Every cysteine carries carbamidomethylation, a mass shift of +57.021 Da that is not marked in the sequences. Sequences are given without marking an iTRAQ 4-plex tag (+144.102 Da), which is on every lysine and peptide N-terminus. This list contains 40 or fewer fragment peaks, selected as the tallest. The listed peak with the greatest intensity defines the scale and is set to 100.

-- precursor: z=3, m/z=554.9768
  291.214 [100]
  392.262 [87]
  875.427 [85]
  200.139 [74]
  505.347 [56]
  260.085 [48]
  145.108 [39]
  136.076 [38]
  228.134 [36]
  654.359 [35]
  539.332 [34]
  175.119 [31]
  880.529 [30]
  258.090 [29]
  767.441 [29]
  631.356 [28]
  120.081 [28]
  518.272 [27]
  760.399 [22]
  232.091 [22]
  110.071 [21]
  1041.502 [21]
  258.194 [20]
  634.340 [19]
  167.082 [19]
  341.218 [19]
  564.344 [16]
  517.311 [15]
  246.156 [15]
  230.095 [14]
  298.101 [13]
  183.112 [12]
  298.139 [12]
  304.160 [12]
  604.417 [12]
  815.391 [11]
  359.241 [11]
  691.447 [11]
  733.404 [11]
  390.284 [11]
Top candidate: PEFLEDPSVLTK, high, 99%
Modifications: only the fixed ones
Protein match: Lamina-associated polypeptide 2, isoforms alpha/zeta (Tmpo, Q61033)
Position in protein: 2-13
Organism: Mus musculus
Neutral mass: 1661.909 Da
Marked peaks: 120.081: imm F, 145.108: tag ion, 291.214: y1, 392.262: y2, 505.347: y3, 518.272: b3, 604.417: y4, 631.356: b4, 691.447: y5, 760.399: b5, 875.427: b6, 1041.502: b8-H2O

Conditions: Sample source (organism): Mus musculus. The peptides result from digestion with trypsin. Spectra from Q Exactive.